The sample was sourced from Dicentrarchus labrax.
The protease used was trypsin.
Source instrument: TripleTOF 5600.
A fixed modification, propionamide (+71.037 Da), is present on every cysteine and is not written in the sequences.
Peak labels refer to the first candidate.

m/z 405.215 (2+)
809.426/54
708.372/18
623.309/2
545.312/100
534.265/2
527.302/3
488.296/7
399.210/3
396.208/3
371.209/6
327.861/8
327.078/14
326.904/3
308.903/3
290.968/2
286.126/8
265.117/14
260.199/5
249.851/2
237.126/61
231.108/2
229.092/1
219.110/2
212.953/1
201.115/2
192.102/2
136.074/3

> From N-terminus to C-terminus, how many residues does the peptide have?
It contains 7 residues.

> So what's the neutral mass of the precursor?
Result 808.415 Da; calc: (m/z − 1.00728) × 2.

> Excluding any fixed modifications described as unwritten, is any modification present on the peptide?
Nope.

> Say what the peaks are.
260.199  y2 +LK
488.296  y4 +PM
545.312  y5 +G
708.372  y6 +Y
265.117  b2 +TY
237.126  a2
396.208  p-H2O^2
809.426  p
399.210  internal GPML
136.074  immonium Y

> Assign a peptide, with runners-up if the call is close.
TYGPMLK
Certainty: fairly high, 95%
Alternative assignments: -

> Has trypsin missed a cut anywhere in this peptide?
No missed cleavages.

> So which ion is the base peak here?
Ion: y5. m/z: 545.312. Corresponds to the last 5 residues (GPMLK), charge 1+.

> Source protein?
Glycerol-3-phosphate dehydrogenase [NAD(+)] (A0A8C4HID4), residues 180 to 186 (not unique: other genes encoding it, 2).

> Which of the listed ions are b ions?
b2.